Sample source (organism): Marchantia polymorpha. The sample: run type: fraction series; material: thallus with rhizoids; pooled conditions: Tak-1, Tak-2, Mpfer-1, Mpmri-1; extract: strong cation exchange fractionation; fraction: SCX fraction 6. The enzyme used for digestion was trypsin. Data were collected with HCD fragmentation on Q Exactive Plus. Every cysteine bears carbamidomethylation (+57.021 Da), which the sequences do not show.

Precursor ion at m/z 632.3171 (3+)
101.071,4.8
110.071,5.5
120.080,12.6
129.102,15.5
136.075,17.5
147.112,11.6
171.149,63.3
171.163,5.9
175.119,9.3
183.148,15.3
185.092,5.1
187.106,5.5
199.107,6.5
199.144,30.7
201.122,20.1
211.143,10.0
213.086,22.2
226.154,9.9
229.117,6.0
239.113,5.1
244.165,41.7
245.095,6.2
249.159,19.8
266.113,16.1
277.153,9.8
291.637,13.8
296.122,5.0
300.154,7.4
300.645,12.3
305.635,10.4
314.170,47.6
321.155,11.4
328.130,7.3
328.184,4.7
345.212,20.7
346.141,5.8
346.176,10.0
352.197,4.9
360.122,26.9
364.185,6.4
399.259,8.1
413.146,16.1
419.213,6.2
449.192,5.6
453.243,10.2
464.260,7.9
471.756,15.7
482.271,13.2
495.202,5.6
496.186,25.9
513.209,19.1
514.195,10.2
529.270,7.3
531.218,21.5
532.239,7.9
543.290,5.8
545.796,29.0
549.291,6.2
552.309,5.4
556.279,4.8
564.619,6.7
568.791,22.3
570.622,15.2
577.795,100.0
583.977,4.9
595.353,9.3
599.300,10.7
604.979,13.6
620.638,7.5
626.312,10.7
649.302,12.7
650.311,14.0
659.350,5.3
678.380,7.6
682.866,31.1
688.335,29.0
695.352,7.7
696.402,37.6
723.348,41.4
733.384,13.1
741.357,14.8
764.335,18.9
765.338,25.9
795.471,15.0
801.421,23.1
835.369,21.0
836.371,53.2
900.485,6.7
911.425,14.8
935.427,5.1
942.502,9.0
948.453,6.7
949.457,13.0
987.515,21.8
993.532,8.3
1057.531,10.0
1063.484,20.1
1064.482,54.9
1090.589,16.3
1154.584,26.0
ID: QGPM[Oxidation]TPLPDM[Oxidation]VTIHTPK, probability 99%
Modifications: oxidation on M4 and oxidation on M10
Elemental formula: C82H135N21O26S2
Error: -1.8 ppm
Intensity explained: 45%
Backbone bonds with an ion: 13 of 16
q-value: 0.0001
Measured neutral mass: 1893.929 Da
What each peak is: 101.07: a1, 110.07: immonium H, 129.10: y1-H2O, 147.11: y1, 226.15: y2-H2O, 244.17: y2, 266.11: b3-NH3, 328.13: int(PM[Oxidation]T-H2O), 328.18: y3-NH3, 345.21: y3, 346.14: int(PM[Oxidation]T), 352.20: int(TIH), 360.12: int(PDM[Oxidation]), 413.15: b4-NH3, 453.24: int(TIHT), 464.26: y4-H2O, 471.76: y8²⁺, 482.27: y4, 513.21: b5-H2O, 514.20: b5-NH3, 529.27: y9²⁺, 531.22: b5, 545.80: y10-CH4SO²⁺, 556.28: int(PM[Oxidation]TPL), 568.79: y10-H2O²⁺, 570.62: y15³⁺, 577.80: y10²⁺, 595.35: y5, 626.31: precursor-H2O³⁺, 682.87: y12²⁺, 696.40: y6, 723.35: b7-H2O, 733.38: y13²⁺, 741.36: b7, 795.47: y7, 935.43: b9-H2O, 942.50: y8, 993.53: y9-CH4SO, 1057.53: y9, 1090.59: y10-CH4SO, 1154.58: y10